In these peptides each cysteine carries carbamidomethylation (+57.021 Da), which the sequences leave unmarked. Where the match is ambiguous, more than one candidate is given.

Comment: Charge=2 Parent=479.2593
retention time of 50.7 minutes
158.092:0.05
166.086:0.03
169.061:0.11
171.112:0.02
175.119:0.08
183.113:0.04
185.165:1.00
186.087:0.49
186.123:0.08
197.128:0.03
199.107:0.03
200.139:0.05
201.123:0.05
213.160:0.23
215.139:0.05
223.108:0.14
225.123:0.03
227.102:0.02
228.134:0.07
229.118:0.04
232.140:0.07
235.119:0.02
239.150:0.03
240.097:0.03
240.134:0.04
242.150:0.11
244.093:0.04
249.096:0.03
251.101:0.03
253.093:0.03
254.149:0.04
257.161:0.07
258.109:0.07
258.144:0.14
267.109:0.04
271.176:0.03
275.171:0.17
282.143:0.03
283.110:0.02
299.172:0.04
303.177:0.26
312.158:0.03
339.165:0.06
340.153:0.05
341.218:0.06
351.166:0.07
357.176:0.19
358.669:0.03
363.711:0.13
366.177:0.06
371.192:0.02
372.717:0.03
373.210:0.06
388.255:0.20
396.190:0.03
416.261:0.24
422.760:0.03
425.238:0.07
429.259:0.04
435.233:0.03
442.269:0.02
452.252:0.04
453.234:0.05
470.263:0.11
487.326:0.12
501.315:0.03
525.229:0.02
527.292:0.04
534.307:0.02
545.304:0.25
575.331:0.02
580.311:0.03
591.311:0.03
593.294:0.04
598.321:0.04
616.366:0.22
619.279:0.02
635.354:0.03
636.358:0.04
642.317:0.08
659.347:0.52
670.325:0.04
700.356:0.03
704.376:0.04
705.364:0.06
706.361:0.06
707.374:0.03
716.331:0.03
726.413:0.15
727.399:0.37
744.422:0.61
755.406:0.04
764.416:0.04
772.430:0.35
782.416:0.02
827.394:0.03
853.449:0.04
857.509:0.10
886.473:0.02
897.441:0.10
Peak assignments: 175.119 y1 +R | 232.140 y2 +G | 303.177 y3 +A | 416.261 y4 +I | 545.304 y5 +E | 659.347 y6 +N | 772.430 y7 +L | 886.473 y8 +N | 186.087 b2 +AN | 299.172 b3 +L | 527.292 y5-H2O | 642.317 y6-NH3 | 755.406 y7-NH3 | 169.061 b2-NH3 | 282.143 b3-NH3 | 396.190 b4-NH3 | 525.229 b5-NH3 | 158.092 a2 | 271.176 a3 | 242.150 internal-IAG | 339.165 internal-LNE-H2O | 357.176 internal-LNE | 371.192 internal-EIAG | 470.263 internal-LNEI
Leading candidate: ANLNEIAGR
Chance of being right: 0.99
Mods: none | Precursor error: +0.1 ppm | Explained intensity: 35% | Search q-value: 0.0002 | Measured neutral mass: 956.504 Da | Cleavage: one end was not made by the enzyme

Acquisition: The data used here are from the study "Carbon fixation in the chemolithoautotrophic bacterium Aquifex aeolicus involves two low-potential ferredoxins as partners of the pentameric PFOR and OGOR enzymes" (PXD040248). Derived from Aquifex aeolicus. Recorded for this sample: strain: VF5; material: cells; medium: SME mineral medium with thiosulfate under H2/CO2; time: late exponential phase; extract: total protein extract (5% SDS), S-Trap digestion. Proteins were subjected to digestion with trypsin. Recorded with HCD fragmentation (instrument: Q Exactive).